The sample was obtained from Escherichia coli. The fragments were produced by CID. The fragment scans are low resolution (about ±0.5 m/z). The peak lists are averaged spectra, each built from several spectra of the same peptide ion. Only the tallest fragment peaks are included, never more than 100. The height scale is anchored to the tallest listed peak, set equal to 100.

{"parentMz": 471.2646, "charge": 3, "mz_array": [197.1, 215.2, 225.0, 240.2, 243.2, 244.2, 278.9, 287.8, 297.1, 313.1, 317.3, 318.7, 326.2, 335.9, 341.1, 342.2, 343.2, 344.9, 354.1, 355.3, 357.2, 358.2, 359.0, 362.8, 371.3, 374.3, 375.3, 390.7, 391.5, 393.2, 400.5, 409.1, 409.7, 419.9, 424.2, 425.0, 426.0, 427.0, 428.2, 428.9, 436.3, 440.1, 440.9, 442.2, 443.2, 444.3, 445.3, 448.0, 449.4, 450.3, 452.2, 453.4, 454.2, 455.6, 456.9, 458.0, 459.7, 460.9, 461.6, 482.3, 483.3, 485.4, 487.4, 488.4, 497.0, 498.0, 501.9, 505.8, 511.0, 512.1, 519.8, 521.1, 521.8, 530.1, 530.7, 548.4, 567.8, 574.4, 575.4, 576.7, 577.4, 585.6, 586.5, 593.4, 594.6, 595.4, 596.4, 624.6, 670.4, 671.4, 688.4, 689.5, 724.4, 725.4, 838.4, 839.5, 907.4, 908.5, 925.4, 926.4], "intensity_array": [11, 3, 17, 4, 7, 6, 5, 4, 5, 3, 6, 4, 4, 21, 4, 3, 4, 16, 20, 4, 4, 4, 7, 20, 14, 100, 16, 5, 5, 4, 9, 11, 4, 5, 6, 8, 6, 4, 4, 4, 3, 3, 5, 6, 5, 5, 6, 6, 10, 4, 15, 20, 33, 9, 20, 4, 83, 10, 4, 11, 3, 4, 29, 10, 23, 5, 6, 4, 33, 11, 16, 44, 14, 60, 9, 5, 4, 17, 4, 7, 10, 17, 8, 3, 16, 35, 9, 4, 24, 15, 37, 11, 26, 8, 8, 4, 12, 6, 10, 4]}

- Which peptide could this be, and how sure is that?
  E(-18.01)LEKLENSLGGIK
How sure: 0.99

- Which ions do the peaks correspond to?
  374.3 → y4
530.1 → y10^2+
688.4 → y7
595.4 → b5
454.2 → b8-H2O^2+ or a4
511.0 → b9-H2O^2+
487.4 → y5
724.4 → b6
670.4 → y7-H2O
335.9 → y7-H2O^2+
362.8 → b6^2+
354.1 → b3
456.9 → y9-H2O^2+
574.4 → y6
519.8 → b9^2+
594.6 → y11^2+
344.9 → y7^2+
375.3 → y4 13C
197.1 → a2
482.3 → b4
689.5 → y7 13C
409.1 → y8^2+
925.4 → b8
488.4 → y5 13C
596.4 → b5 13C
725.4 → b6 13C
838.4 → b7
243.2 → y2-NH3
317.3 → y3
926.4 → b8 13C
357.2 → y4-NH3
575.4 → y6 13C
326.2 → a3
287.8 → y6^2+
355.3 → b3 13C
839.5 → b7 13C
483.3 → b4 13C

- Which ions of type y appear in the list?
  y3, y4, y5, y6, y7, y8, y10 and y11.